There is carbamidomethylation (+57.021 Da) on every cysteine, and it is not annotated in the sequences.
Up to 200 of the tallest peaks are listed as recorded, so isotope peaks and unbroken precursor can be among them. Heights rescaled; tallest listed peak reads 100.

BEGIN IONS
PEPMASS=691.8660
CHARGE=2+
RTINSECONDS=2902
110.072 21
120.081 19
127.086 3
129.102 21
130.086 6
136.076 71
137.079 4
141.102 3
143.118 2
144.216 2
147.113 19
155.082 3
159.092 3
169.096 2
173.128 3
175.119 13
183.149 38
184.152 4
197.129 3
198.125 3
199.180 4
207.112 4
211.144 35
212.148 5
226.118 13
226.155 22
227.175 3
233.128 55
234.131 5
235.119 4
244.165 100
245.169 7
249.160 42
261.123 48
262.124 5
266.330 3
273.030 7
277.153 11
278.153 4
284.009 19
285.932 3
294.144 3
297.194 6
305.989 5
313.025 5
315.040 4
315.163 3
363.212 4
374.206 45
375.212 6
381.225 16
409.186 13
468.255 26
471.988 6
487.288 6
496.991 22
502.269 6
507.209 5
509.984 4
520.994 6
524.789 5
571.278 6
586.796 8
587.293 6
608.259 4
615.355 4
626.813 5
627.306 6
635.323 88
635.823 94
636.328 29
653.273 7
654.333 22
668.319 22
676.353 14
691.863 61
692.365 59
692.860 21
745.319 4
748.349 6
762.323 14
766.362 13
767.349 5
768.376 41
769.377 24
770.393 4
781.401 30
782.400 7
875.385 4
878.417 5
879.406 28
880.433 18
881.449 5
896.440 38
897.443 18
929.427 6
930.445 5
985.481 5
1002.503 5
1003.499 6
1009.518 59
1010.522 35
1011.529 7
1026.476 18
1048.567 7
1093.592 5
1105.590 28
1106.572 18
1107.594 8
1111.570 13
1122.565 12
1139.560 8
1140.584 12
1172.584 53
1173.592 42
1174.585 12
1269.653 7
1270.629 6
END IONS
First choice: LPYLQNWSHPK (99%)
Theoretical neutral mass: 1381.7143 Da; Precursor mass error: +2.3 ppm; Protein match: Ubiquitin-conjugating enzyme E2 variant 3 (UEVLD, Q8IX04); Species: Homo sapiens; Precursor neutral mass: 1381.717 Da; Order taken from the database: none
Fragment matches: imm H 110.072, y1-H2O 129.102, y1-NH3 130.086, imm Y 136.076, imm Y isotope 137.079, y1 147.113, imm W 159.092, a2 183.149, a2 isotope 184.152, b2 211.144, b2 isotope 212.148, y2-H2O 226.155, internal PY-CO 233.128, internal PY-CO isotope 234.131, internal HP 235.119, y2 244.165, y2 isotope 245.169, internal YL-CO 249.160, internal PY 261.123, internal PY isotope 262.124, internal YL 277.153, internal YL isotope 278.153, y3-H2O 363.212, b3 374.206, b3 isotope 375.212, y3 381.225, y4 468.255, b4 487.288, internal PYLQ 502.269, y9²⁺ 586.796, y9²⁺ isotope 587.293, b5 615.355, y10-NH3²⁺ 626.813, y10²⁺ 635.323, y10²⁺ isotope 635.823, y10²⁺ 2nd isotope 636.328, y5 654.333, p²⁺ 691.863, p²⁺ isotope 692.365, p²⁺ 2nd isotope 692.860, y6 768.376, y6 isotope 769.377, y7-H2O 878.417, y7-NH3 879.406, y7 896.440, y7 isotope 897.443, b8-NH3 985.481, b8 1002.503, b8 isotope 1003.499, y8 1009.518, y8 isotope 1010.522, y8 2nd isotope 1011.529, a9 1111.570, b9 1139.560, y9 1172.584, y9 isotope 1173.592, y9 2nd isotope 1174.585

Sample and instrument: The sample under study is from Homo sapiens. Fragmentation | HCD.